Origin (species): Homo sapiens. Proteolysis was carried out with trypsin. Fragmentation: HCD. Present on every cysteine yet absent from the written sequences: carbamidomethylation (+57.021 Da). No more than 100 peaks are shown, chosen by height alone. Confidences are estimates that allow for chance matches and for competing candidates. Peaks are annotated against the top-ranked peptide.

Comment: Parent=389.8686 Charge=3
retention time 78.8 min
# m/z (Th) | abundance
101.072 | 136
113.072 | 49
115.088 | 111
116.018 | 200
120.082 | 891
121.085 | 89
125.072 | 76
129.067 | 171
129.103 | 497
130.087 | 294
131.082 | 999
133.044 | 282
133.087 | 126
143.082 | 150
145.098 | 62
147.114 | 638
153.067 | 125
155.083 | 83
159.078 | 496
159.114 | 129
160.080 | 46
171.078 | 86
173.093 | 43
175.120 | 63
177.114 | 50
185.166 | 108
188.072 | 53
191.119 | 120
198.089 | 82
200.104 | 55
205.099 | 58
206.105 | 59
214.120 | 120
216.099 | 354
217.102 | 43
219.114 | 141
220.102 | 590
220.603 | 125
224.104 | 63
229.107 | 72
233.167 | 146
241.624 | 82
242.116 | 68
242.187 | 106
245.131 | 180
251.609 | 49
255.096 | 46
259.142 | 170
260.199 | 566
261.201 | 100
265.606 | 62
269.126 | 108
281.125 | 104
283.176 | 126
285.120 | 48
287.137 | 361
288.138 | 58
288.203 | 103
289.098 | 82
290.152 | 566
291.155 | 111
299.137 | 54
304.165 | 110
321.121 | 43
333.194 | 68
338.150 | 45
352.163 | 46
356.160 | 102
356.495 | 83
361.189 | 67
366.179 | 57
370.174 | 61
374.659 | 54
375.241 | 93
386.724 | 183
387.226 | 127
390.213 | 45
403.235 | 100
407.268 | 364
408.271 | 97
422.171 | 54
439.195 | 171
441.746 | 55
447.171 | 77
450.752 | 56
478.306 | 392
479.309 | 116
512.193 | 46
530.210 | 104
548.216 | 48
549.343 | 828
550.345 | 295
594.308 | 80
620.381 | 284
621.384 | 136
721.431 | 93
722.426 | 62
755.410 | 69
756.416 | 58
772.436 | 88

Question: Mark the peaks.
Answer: 147.114 (y1 +K); 260.199 (y2 +L); 407.268 (y3 +F); 478.306 (y4 +A); 549.343 (y5 +A); 620.381 (y6 +A); 721.431 (y7 +T); 159.078 (b2 +SA); 216.099 (b3 +G); 287.137 (b4 +A); 447.171 (b5 +C); 548.216 (b6 +T); 129.103 (y1-H2O); 130.087 (y1-NH3); 242.187 (y2-H2O); 198.089 (b3-H2O); 269.126 (b4-H2O); 530.210 (b6-H2O); 131.082 (a2); 259.142 (a4); 101.072 (int(AG-CO)); 115.088 (int(AA-CO)); 129.067 (int(AG)); 143.082 (int(AA)); 145.098 (int(TA-CO)); 155.083 (int(TA-H2O)); 173.093 (int(TA)); 191.119 (int(AF-CO)); 200.104 (int(AGA)); 214.120 (int(AAA)); 219.114 (int(AF)); 289.098 (int(GAC)); 290.152 (int(AAF)); 361.189 (int(AAAF)); 403.235 (int(AAFL)); 120.082 (imm. F); 133.044 (imm. C(cam)); 121.085 (imm. F isotope); 160.080 (b2 isotope); 217.102 (b3 isotope); 261.201 (y2 isotope); 288.138 (b4 isotope); 291.155 (int(AAF) isotope); 408.271 (y3 isotope); 479.309 (y4 isotope); 550.345 (y5 isotope); 621.384 (y6 isotope)

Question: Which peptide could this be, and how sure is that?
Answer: SAGACTAAAFLK
Match confidence: 99%